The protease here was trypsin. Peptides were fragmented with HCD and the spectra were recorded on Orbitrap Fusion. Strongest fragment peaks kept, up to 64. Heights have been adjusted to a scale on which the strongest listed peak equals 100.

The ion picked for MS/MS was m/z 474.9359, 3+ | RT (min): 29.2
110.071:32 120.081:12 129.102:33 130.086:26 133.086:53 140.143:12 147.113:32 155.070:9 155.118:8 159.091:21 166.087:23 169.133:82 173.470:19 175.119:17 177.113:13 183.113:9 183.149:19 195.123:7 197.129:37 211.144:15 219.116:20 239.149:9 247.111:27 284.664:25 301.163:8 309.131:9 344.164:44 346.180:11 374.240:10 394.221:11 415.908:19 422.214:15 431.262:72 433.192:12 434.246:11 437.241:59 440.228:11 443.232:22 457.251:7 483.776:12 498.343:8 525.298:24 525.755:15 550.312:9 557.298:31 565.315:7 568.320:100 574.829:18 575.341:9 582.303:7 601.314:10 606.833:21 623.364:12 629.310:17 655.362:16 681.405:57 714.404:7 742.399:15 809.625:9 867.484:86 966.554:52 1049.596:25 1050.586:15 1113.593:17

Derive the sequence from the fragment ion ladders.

Precursor m/z 474.9359 at 3+ works out to 1421.786 Da neutral mass.

From the C-terminus, the y series, with water plus one proton (19.018) as its origin:
y1 147.113: +128.095 = K
y 374.240: +227.127 = a gap consistent with A + R, or L/I + N, or Q + V
y 431.262: +57.022 = G
y 568.320: +137.058 = H
y 681.405: +113.085 = L/I
y 867.484: +186.079 = W
y 966.554: +99.070 = V
y 1113.593: +147.039 = M(+15.99)
Last y -> MH+ (whole peptide): 309.20 = residues not identified by this step

b ladder as read from the N-terminus, with a proton (1.007) as the base:
b2 211.144: +210.137 = a gap consistent with L/I + P
b4 457.251: +246.107 = a gap consistent with M(+15.99) + V
b6 742.399: +285.148 = a gap consistent with E + R, or V + W

Given the precursor mass, the b ion at 211.144 and the y ion at 1113.593 break bonds that are 99.06 apart: V

Together the steps give {210.137}VM(ox)VWLHG{227.127}K, with each open stretch written as its mass. I and L are not distinguished.

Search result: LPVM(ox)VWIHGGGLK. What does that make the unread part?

LP weighs 210.137, for the gap of 210.137.
GGL weighs 227.127, for the gap of 227.127.
Whole peptide: calculated 1421.785 Da, measured 1421.786.

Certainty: 99%
Ions assigned: 147.113 (y1); 374.240 (y4); 431.262 (y5); 568.320 (y6); 284.664 (y6++); 681.405 (y7); 867.484 (y8); 434.246 (y8++); 966.554 (y9); 483.776 (y9++); 1113.593 (y10); 557.298 (y10++); 606.833 (y11++); 655.362 (y12++); 437.241 (y12+++); 211.144 (b2); 457.251 (b4); 742.399 (b6); 582.303 (b11++); 129.102 (y1-H2O); 130.086 (y1-NH3); 1049.596 (y10-CH4SO); 525.298 (y10-CH4SO++); 574.829 (y11-CH4SO++); 623.364 (y12-CH4SO++); 183.149 (a2); 714.404 (a6); 169.133 (int PV-CO); 197.129 (int PV); 219.116 (int VM(ox)-CO); 247.111 (int VM(ox)); 309.131 (int HGGG); 344.164 (int PVM(ox)); 346.180 (int VM(ox)V); 433.192 (int M(ox)VW); 443.232 (int PVM(ox)V); 629.310 (int PVM(ox)VW); 110.071 (imm. H); 159.091 (imm. W)